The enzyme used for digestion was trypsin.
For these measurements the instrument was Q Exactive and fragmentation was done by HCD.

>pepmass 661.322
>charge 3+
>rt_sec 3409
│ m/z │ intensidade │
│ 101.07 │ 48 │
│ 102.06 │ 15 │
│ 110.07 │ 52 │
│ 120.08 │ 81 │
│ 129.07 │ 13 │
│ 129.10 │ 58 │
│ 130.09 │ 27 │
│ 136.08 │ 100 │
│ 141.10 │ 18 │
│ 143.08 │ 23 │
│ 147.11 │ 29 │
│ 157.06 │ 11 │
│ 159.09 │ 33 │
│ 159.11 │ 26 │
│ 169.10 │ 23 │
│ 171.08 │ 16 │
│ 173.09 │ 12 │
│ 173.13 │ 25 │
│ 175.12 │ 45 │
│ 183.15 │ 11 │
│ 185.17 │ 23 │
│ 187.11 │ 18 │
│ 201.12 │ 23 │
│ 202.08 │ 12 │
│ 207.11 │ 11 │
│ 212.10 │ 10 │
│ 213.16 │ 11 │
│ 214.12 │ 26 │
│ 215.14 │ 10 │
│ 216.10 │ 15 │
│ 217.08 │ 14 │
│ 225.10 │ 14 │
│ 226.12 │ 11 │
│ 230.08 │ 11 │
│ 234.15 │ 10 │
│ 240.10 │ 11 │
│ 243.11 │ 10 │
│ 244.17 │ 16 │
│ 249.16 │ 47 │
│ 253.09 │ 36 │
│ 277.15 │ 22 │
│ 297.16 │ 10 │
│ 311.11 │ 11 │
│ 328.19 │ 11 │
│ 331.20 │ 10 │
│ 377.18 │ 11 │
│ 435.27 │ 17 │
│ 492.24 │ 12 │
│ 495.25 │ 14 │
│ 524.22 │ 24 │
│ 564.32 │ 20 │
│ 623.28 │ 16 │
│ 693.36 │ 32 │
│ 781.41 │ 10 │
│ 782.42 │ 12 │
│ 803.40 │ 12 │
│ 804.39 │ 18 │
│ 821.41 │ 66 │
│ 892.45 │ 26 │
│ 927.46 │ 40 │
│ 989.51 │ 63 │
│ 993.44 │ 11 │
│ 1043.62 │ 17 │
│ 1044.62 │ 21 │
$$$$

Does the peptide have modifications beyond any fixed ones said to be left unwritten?
Yes, specifically oxidation on M4.

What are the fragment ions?
136.08 Y immonium | 120.08 F immonium | 821.41 y6 | 989.51 y8 | 101.07 Q immonium | 175.12 y1 | 693.36 y5 | 214.12 b2 | 892.45 y7 | 524.22 b4 | 564.32 y4 | 804.39 y6-NH3 | 435.27 y3 | 623.28 b5 | 102.06 E immonium | 495.25 y8(2+) | 377.18 b3 | 993.44 b8 | 297.16 int(PAQ)

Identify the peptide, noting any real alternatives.
VNYM[Oxidation]VQQNPAQEEFIR, probability 0.99

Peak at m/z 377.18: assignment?
mz=377.18; ion=b3; description=the first 3 residues (VNY), charge 1+